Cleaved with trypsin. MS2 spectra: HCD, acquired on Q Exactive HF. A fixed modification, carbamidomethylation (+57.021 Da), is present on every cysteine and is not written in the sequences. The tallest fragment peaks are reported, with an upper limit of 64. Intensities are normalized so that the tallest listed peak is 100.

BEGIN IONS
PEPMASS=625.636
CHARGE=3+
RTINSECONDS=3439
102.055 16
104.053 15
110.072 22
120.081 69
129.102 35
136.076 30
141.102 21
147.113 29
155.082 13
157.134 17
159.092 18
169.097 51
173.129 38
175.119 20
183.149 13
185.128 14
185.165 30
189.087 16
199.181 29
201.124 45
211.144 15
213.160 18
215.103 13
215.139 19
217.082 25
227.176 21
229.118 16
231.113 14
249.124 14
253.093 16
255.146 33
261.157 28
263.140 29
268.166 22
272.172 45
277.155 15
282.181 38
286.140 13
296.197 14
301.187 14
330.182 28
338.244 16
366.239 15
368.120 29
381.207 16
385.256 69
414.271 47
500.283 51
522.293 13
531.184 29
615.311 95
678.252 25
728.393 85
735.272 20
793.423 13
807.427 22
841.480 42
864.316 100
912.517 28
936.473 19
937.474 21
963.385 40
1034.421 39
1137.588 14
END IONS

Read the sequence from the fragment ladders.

A neutral mass of 1873.886 Da follows from the precursor at m/z 625.636 with charge 3+.

For the y series, read from the C-terminus and start from water plus a proton (19.018):
y1 175.119: +156.101 = R
y2 272.172: +97.053 = P
y3 385.256: +113.084 = L/I
y4 500.283: +115.027 = D
y5 615.311: +115.028 = tentatively D
y6 728.393: +113.082 = L/I
y7 841.480: +113.087 = L/I
y8 912.517: +71.037 = A
Difference between MH+ and the last y ion: 962.38 = residues not identified by this step

b ladder as read from the N-terminus, with a proton (1.007) as the base:
b2 253.093: +252.086 = a gap that could be D + H
b3 368.120: +115.027 = D
b4 531.184: +163.064 = Y
b5 678.252: +147.068 = F
b6 735.272: +57.020 = G
b7 864.316: +129.044 = E
b8 963.385: +99.069 = V
b9 1034.421: +71.036 = A

So far the sequence reads [252.086 Da]DYFGEVALL[115.028 Da]DLPR, with masses in place of the unread parts. Any L could be I.

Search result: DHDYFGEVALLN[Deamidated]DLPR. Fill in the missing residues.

DH weighs 252.086, for the gap of 252.086.
N[Deamidated] weighs 115.027, for the gap of 115.028.
Whole peptide: calculated 1873.885 Da, measured 1873.886.

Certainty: almost certain
Fragment annotation:
m/z 175.119: y1
m/z 272.172: y2
m/z 385.256: y3
m/z 500.283: y4
m/z 615.311: y5
m/z 728.393: y6
m/z 841.480: y7
m/z 912.517: y8
m/z 253.093: b2
m/z 368.120: b3
m/z 531.184: b4
m/z 678.252: b5
m/z 735.272: b6
m/z 864.316: b7
m/z 963.385: b8
m/z 1034.421: b9
m/z 255.146: y2-NH3
m/z 157.134: internal AL-CO
m/z 183.149: internal LP-CO
m/z 185.128: internal AL
m/z 199.181: internal LL-CO
m/z 201.124: internal EV-CO
m/z 211.144: internal LP
m/z 227.176: internal LL
m/z 229.118: internal EV
m/z 286.140: internal GEV
m/z 102.055: E immonium
m/z 110.072: H immonium
m/z 120.081: F immonium
m/z 136.076: Y immonium